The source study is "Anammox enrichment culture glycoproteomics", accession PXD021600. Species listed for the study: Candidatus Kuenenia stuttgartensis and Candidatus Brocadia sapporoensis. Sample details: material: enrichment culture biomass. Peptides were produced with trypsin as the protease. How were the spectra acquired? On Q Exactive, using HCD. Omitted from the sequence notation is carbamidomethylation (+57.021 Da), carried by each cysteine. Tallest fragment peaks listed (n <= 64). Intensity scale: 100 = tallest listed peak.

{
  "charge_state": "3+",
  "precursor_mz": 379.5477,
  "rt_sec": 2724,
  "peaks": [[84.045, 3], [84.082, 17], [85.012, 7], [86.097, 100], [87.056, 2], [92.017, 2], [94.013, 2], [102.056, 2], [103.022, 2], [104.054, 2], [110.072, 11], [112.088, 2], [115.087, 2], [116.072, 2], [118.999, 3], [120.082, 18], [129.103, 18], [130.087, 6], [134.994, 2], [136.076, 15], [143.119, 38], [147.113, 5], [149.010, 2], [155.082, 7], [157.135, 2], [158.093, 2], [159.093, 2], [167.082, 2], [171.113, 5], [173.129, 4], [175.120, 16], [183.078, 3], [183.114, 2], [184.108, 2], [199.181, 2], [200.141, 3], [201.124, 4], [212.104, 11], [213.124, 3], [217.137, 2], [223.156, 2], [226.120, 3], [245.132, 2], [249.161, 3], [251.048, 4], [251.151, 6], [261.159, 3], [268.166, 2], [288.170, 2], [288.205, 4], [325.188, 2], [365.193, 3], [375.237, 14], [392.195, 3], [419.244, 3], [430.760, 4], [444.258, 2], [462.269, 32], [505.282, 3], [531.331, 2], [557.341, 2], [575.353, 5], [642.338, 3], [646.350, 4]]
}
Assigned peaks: 84.082 [imm(K-NH3)], 86.097 [imm(L/I)], 87.056 [imm(N)], 104.054 [imm(M)], 110.072 [imm(H)], 129.103 [y1-H2O], 130.087 [y1-NH3], 143.119 [a2], 147.113 [y1], 171.113 [b2], 184.108 [internal-PN-CO], 212.104 [internal-PN], 217.137 [internal-LM-CO], 223.156 [internal-IH-CO], 245.132 [internal-LM], 251.151 [internal-IH], 261.159 [y2], 268.166 [b3], 325.188 [internal-IPN], 365.193 [internal-NIH], 392.195 [y3], 505.282 [y4], 642.338 [y5]
Peptide: GIPNIHLMNK (0.99)
Mods: none; Formula: C50H85N15O13S; Error: +3.6 ppm; Matched intensity: 56%; Cleavages seen: 7 of 9; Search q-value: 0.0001; Taxon: Kuenenia stuttgartiensis; Neutral mass: 1135.621 Da